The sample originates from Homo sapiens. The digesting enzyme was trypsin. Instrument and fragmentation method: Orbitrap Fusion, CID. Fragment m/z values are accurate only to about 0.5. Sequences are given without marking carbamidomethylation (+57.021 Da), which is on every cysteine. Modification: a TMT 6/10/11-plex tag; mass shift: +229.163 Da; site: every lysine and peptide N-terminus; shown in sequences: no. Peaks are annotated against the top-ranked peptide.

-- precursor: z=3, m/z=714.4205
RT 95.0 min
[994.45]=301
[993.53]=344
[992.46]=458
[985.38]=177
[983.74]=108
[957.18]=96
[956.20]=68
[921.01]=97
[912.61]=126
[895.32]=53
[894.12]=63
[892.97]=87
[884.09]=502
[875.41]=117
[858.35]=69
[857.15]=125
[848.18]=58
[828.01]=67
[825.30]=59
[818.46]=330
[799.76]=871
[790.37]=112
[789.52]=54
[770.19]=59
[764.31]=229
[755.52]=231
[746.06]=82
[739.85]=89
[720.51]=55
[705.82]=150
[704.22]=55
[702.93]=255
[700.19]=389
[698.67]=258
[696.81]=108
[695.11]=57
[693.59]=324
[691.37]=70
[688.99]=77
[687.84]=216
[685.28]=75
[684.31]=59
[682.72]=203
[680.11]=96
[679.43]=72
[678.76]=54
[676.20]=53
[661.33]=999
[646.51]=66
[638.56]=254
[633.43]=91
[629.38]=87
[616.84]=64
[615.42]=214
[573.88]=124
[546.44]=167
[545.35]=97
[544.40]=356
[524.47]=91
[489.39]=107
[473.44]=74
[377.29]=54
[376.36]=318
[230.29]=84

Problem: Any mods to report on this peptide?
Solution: Modifications to report: none.

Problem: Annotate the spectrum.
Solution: {"376.36": "y1", "646.51": "y4", "875.41": "y6", "764.31": "y12++", "799.76": "y13++", "857.15": "y14++", "921.01": "y15++", "544.40": "b3", "912.61": "b7", "629.38": "y4-NH3", "848.18": "y14-H2O++", "615.42": "b4 or y9++", "377.29": "y1 M+1", "545.35": "b3 M+1"}

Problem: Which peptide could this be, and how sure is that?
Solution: AQDAPLSLLQTQGGRK (99%)